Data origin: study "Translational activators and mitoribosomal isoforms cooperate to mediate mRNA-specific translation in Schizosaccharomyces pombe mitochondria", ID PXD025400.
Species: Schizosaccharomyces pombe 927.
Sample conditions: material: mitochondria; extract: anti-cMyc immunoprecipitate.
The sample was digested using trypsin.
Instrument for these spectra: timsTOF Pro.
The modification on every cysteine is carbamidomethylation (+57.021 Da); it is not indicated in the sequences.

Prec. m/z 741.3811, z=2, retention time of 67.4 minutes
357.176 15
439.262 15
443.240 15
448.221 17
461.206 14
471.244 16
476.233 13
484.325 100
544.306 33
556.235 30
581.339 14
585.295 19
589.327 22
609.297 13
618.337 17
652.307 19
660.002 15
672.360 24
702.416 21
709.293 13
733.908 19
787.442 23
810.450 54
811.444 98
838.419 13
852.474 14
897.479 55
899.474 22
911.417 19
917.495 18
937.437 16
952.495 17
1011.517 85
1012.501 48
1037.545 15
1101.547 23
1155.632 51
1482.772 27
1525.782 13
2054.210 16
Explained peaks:
IEN internal: 357.18
b(4): 471.24
y(4): 484.33
y(5)-H2O: 581.34
b(5): 585.30
y(7): 810.45
y(8): 897.48
y(9): 1011.52
Proposed peptides:
  LDIENSPNDPLVR (confidence 90%)
Modifications: none; Molecular formula: C63H104N18O23; Theoretical neutral mass: 1480.7522 Da; Precursor error: -3.1 ppm; Matched intensity: 33%; Backbone bonds with an ion: 4 of 12; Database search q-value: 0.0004; From protein: Plasma membrane proteolipid 31 (pmp31, O74837); Taxon: Schizosaccharomyces pombe; Measured neutral mass: 1480.748 Da